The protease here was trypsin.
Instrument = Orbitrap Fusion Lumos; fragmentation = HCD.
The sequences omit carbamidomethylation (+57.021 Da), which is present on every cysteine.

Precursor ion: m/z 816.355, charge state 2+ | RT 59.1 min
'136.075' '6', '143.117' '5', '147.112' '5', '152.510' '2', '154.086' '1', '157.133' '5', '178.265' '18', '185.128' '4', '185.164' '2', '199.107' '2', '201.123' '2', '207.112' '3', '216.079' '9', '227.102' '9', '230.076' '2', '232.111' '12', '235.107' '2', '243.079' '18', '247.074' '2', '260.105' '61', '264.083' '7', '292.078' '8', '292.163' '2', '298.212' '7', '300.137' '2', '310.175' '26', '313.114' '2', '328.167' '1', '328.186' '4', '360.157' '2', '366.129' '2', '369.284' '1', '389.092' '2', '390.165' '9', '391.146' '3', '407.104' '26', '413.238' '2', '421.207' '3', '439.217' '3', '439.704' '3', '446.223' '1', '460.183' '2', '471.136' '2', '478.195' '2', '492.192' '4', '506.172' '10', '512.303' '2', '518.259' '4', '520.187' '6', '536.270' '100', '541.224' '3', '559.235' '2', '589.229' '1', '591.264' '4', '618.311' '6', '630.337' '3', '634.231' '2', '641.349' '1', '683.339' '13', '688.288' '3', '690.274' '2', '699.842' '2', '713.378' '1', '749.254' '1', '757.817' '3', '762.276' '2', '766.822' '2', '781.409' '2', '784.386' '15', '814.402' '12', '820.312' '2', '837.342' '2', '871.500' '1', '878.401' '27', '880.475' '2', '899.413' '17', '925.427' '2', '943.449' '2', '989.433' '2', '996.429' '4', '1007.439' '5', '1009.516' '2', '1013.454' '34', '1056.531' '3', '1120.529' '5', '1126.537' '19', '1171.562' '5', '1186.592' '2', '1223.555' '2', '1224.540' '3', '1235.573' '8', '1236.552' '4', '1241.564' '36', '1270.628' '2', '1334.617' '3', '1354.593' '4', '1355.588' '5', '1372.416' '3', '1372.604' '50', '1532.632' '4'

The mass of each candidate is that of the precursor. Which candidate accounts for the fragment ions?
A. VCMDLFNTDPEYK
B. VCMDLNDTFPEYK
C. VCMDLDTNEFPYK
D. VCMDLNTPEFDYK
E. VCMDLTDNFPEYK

B, namely VCMDLNDTFPEYK. Matched b and y fragment ions: 13 for A, 16 for B, 12 for C, 12 for D and 14 for E.

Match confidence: 99%
Annotated peaks:
y1	147.112
y2	310.175
y3	439.217
y4	536.270
y5	683.339
y6	784.386
y7	899.413
y8	1013.454
y9	1126.537
y10	1241.564
y11	1372.604
y12	1532.632
y12++	766.822
b2	260.105
b3	391.146
b4	506.172
y2-H2O	292.163
y3-H2O	421.207
y4-H2O	518.259
y8-NH3	996.429
y10-H2O	1223.555
y10-NH3	1224.540
y11-H2O	1354.593
y11-NH3	1355.588
y12-H2O++	757.817
a2	232.111
internal-PE-CO	199.107
internal-PE	227.102
internal-ND	230.076
internal-MD	247.074
internal-CM-CO	264.083
internal-CM	292.078
internal-MDL	360.157
internal-PEY	390.165
internal-CMD	407.104
internal-NDTF	478.195
internal-CMDL	520.187
immonium Y	136.075
Probable co-eluting peptide: AILVDLEPGTM[Oxidation]DSVR [z=2] - b2 185.128, b3 298.212, b5 512.303, y8 878.401, y9 1007.439, y10 1120.529, y12 1334.617